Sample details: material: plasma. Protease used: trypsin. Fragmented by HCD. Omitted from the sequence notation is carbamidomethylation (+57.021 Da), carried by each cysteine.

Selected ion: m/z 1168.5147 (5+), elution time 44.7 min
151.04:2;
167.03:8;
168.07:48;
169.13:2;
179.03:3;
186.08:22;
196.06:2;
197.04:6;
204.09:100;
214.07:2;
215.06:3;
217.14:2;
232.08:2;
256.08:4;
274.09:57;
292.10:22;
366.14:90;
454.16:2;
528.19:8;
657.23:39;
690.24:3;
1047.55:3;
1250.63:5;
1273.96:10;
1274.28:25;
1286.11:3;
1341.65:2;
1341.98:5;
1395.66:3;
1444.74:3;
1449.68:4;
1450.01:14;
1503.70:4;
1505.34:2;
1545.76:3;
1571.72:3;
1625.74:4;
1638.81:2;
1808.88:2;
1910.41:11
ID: no confident match
Measured neutral mass: 5837.537 Da